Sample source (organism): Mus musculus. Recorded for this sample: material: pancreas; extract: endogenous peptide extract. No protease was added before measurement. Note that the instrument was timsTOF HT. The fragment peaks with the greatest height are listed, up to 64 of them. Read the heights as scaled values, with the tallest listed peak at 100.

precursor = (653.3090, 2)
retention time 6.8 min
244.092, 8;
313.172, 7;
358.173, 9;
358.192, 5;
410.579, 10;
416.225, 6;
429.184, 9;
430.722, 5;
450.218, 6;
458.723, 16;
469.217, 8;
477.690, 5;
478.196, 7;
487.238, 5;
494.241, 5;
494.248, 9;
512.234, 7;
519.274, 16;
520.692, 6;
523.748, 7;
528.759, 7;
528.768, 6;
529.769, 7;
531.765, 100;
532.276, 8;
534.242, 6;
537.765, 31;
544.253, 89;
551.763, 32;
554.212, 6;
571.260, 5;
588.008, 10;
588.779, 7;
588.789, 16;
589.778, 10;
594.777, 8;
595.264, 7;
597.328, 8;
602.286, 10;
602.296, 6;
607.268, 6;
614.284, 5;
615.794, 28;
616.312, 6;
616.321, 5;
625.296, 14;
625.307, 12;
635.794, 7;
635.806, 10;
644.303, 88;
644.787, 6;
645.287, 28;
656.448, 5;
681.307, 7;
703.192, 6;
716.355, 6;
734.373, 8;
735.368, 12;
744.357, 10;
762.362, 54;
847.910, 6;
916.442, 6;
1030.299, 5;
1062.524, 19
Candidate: ENPQRHPGWQG
Assignment confidence: 99%
Mods: none
Molecular formula: C56H80N20O17
Monoisotopic mass: 1304.6010 Da
Intensity explained: 58%
Bonds covered: 7 of 10
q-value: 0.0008
Species: Mus musculus
Observed mass: 1304.603 Da
Explained peaks:
531.77: y9^2+
544.25: y5
644.30: precursor-18^2+
762.36: b6
551.76: b9^2+
615.79: b10^2+
1062.52: y9
588.79: y10^2+
458.72: b8^2+
625.31: b5
744.36: b6-18
734.37: a6
244.09: b2
469.22: int PGWQ
681.31: y6
450.22: b8-17^2+
644.79: precursor-17^2+
916.44: b8
607.27: b10-17^2+